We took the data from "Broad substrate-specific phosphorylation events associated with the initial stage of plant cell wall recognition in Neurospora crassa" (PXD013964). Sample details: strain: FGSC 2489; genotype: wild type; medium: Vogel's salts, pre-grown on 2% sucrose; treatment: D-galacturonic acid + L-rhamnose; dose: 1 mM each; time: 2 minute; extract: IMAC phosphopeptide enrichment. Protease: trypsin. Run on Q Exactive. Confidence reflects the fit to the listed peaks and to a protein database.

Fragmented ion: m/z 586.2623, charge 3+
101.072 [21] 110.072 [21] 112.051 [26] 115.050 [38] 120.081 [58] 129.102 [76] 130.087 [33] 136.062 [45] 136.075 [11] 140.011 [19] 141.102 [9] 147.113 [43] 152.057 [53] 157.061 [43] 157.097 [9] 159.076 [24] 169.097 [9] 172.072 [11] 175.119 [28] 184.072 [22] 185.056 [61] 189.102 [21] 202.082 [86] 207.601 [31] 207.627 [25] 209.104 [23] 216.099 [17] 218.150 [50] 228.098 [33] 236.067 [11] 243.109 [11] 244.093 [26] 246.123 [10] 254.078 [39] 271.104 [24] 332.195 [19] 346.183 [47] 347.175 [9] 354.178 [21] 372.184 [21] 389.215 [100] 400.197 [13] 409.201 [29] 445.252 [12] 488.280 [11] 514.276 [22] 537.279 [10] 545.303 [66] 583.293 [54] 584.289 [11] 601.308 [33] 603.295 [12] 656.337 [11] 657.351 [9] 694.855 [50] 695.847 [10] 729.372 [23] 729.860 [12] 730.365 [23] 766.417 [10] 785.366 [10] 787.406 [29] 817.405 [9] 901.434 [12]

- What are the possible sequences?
  SNS[Phospho]PSRFNGGQGVGNAK
Assignment confidence: confident

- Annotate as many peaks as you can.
  147.11: y1
218.15: y2
332.20: y3
389.22: y4
488.28: y5
545.30: y6
787.41: y9
694.86: y14++
202.08: b2
129.10: y1-H2O
130.09: y1-NH3
372.18: y4-NH3
656.34: y7-NH3
729.37: y15-H3PO4++
184.07: b2-H2O
185.06: b2-NH3
271.10: b3-H3PO4
115.05: int GG
157.10: int GV
172.07: int NG
243.11: int GGQ
101.07: immonium Q
120.08: immonium F